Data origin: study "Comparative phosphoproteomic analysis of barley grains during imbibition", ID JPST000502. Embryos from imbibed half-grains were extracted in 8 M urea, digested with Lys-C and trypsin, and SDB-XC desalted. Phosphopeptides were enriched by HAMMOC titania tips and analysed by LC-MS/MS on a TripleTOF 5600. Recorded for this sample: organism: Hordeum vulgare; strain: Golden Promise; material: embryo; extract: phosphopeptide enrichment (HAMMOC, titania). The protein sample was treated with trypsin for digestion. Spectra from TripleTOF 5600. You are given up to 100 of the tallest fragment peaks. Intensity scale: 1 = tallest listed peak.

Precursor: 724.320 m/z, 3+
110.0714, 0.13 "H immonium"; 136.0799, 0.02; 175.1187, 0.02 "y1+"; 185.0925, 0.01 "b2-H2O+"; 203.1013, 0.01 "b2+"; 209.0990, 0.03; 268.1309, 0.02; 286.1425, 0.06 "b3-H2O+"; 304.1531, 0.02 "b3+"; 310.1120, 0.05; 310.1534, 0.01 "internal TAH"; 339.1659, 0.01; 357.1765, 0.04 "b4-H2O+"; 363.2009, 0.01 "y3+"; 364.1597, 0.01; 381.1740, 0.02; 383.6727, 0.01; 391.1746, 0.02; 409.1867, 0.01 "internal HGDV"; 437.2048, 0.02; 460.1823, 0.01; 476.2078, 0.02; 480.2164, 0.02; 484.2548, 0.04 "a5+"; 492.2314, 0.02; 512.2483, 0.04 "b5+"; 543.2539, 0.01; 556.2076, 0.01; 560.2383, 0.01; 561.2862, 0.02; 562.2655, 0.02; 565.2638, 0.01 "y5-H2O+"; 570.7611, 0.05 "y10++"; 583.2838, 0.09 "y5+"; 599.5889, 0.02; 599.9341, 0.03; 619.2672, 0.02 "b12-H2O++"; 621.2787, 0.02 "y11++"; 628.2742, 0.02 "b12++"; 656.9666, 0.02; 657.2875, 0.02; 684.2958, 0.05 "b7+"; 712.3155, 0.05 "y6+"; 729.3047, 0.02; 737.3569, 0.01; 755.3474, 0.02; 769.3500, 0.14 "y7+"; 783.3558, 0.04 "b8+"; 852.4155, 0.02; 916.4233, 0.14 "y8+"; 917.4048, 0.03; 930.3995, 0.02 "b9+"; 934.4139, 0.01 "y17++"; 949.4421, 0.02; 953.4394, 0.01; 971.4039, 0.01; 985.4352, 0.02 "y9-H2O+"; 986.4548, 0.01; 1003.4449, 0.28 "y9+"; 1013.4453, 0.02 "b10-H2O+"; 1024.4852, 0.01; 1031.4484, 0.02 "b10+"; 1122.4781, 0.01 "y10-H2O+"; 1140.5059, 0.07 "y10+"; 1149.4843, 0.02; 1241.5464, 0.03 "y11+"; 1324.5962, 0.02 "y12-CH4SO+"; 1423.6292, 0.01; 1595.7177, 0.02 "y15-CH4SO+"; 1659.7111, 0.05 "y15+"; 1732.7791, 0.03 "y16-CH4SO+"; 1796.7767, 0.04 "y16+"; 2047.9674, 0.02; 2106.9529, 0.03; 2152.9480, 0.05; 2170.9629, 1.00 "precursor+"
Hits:
  TTTAHGDVM(+15.99)THSFGEGYSTR, probability 99%
Modifications: oxidation on M9
Matched intensity: 78%
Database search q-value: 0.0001
Residues whose order the peaks leave open: G6-D7, G16-Y17, S18-T19